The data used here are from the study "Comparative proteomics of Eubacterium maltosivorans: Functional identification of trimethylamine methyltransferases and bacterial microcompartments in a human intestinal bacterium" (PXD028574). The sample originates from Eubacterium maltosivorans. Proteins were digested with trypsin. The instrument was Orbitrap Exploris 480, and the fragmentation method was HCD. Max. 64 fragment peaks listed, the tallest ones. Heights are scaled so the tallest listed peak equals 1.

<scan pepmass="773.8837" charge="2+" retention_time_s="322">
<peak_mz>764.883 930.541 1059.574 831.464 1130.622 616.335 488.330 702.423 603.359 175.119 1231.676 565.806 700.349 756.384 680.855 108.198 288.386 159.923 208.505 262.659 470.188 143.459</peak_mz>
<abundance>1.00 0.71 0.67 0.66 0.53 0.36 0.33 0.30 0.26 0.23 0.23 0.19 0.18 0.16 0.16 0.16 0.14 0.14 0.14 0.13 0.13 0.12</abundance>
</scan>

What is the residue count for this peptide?
A total of 14 residues.

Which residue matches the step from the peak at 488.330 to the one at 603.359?
The step is 115.029; aspartate (D) has residue mass 115.027 and matches it.

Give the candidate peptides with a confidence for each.
1) EGETAEVEVDKGKR | fairly confident, 90%

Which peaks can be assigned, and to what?
764.883 -> parent-18(2+); 930.541 -> y8; 1059.574 -> y9; 831.464 -> y7; 1130.622 -> y10; 616.335 -> y11(2+); 488.330 -> y4; 702.423 -> y6; 603.359 -> y5; 175.119 -> y1; 1231.676 -> y11; 565.806 -> y10(2+); 700.349 -> y13-18(2+); 680.855 -> y12(2+); 470.188 -> b5-18

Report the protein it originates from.
Pyruvate carboxylase (CPZ25_016565, A0A4V1GMD1), residues 1006 to 1019.

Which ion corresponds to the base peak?
The ion at m/z 764.883 is parent-18(2+), corresponding to the whole peptide after loss of water.

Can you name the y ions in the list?
y1, y4, y5, y6, y7, y8, y9, y10, y11 and y12.

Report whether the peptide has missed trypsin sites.
No cut occurred after K11 and K13, so the count is 2.